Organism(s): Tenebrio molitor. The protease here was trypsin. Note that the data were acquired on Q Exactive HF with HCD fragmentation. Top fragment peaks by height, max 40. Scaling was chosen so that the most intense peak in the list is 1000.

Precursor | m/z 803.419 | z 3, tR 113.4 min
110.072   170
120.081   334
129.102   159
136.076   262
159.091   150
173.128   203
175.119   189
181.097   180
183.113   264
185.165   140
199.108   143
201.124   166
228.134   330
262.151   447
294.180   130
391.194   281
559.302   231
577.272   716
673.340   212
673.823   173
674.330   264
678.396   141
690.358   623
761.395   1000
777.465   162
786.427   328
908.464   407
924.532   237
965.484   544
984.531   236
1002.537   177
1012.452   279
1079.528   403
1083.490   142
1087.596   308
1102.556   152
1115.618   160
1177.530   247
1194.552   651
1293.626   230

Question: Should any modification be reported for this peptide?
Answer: No, there is none to report.

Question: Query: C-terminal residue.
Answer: Residue: arginine (R).

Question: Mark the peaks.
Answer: immonium H at 110.072, immonium F at 120.081, immonium W at 159.091, y(1) at 175.119, PT-H2O internal at 181.097, PT internal at 199.108, b(2) at 228.134, y(2) at 262.151, y(3) at 391.194, y(4) at 577.272, b(6)-H2O at 673.340, b(6)-NH3 at 674.330, y(5) at 690.358, y(6) at 761.395, b(7)-H2O at 786.427, y(7) at 908.464, y(8) at 965.484, b(9)-H2O at 984.531, b(9) at 1002.537, y(9) at 1079.528, b(10) at 1115.618, y(10)-NH3 at 1177.530, y(10) at 1194.552, y(11) at 1293.626

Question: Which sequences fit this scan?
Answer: {"INPQHTIPTLVDNGFALWESR": "99%"}

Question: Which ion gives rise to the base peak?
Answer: Assignment for m/z 761.395: y(6), i.e. the last 6 residues (ALWESR), charge 1+.

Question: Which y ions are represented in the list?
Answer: y1, y2, y3, y4, y5, y6, y7, y8, y9, y10 and y11.

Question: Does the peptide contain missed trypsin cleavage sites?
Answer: No missed cleavages.